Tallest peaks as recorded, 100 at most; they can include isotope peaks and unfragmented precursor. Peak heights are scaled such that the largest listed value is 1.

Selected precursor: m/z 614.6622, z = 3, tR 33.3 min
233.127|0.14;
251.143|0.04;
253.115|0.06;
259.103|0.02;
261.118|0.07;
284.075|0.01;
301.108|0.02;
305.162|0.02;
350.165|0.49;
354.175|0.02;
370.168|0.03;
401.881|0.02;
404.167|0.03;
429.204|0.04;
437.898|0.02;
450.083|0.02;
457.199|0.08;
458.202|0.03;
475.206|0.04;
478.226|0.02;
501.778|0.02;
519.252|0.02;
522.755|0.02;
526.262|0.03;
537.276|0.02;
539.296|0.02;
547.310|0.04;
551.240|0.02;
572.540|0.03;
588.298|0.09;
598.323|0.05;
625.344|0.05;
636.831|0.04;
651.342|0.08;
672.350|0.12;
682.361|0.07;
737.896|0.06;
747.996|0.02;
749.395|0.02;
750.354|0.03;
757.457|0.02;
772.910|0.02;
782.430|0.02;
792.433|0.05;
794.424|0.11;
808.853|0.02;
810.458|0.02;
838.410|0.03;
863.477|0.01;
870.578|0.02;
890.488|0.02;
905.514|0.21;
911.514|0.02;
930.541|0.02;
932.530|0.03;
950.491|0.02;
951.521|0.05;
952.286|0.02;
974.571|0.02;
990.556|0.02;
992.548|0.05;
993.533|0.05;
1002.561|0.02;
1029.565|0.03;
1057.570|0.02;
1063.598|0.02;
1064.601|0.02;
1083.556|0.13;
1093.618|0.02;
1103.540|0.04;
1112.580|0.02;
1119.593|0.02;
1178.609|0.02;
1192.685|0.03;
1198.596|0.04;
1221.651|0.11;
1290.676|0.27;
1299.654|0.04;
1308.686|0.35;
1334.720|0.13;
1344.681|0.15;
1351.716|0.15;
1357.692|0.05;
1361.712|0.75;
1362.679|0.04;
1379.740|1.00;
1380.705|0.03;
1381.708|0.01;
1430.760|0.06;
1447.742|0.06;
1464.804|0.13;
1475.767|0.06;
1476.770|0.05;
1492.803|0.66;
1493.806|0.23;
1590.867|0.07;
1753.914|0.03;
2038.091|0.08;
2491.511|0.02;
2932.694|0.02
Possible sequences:
#1 GNEKIHLISTQSAIPYA	0.99
Chemical formula: C82H132N22O26; Calculated mass: 1840.9683 Da; Explained intensity: 65%; Bond coverage: 11 of 16; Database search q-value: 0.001; From protein: Fibrinogen gamma chain (FGG, P02679); Residues: 255-271; Taxon: Homo sapiens
Peak annotations: 253.115 -> y2, 350.165 -> y3, 749.395 -> y7, 301.108 -> b3, 429.204 -> b4, 792.433 -> b7, 905.514 -> b8, 992.548 -> b9, 1093.618 -> b10, 547.310 -> b10^2+, 1221.651 -> b11, 1308.686 -> b12, 1379.740 -> b13, 1492.803 -> b14, 284.075 -> b3-17, 974.571 -> b9-18, 1290.676 -> b12-18, 1361.712 -> b13-18, 1362.679 -> b13-17, 1475.767 -> b14-17, 737.896 -> b14-18^2+, 1351.716 -> a13, 1464.804 -> a14, 233.127 -> int PY-28, 261.118 -> int PY, 1476.770 -> b14-17 13C, 1493.806 -> b14 13C

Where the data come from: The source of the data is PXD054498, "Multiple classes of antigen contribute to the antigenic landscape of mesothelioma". Species of origin: Homo sapiens. Sample conditions: material: pleural effusion cells; clinical group: epithelioid malignant pleural mesothelioma; extract: HLA class I peptides (W6/32 immunoprecipitation). Peptides analyzed as is, no protease digest. Instrument for these spectra: Bruker Daltonics timsTOF series.